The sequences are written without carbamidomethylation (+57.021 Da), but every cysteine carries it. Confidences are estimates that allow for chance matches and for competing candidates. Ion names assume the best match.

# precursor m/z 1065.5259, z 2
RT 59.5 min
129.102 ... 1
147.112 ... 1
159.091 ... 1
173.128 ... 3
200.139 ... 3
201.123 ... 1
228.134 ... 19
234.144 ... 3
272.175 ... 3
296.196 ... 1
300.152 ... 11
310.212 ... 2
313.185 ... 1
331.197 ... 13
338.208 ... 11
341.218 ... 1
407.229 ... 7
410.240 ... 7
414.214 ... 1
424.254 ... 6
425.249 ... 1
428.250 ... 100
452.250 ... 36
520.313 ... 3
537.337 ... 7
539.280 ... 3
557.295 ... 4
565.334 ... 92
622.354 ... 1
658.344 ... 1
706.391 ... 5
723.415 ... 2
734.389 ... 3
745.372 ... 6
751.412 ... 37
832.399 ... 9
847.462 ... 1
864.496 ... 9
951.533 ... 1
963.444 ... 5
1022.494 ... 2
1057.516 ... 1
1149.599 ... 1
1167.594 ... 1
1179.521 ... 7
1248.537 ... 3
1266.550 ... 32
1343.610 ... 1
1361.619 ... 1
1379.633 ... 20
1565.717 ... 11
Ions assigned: 129.102: y1-18, 147.112: y1, 159.091: W immonium, 173.128: IS-28 internal, 200.139: LN-28 internal, 201.123: IS internal, 228.134: LN internal, 234.144: y2, 310.212: a3, 313.185: y3-18, 331.197: y3, 338.208: b3, 341.218: LLN internal, 410.240: y4-18, 414.214: NLW internal, 424.254: a4, 428.250: y4, 452.250: b4, 537.337: a5, 539.280: y5-18, 557.295: y5, 565.334: b5, 658.344: y6, 723.415: a6, 734.389: b6-17, 745.372: y7, 751.412: b6, 832.399: y8, 864.496: b7, 951.533: b8, 963.444: y9, 1149.599: b10-18, 1167.594: b10, 1179.521: y11, 1248.537: y12-18, 1266.550: y12, 1361.619: y13-18, 1379.633: y13, 1565.717: y14
Best candidate: (pyro)-QLLNLWISDTMSSTEPPSK
Match probability: 0.99
Next best: nothing close
Mods: cyclisation to pyroglutamate on the N-terminus; Chemical formula: C94H148N22O32S; Mass error: +1.0 ppm; Protein: GTP-binding protein 10 (GTPBP10, A4D1E9); Protein's organism: Homo sapiens

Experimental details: Sample species: Homo sapiens. Enzymatic digestion was performed using trypsin. Fragmentation: HCD.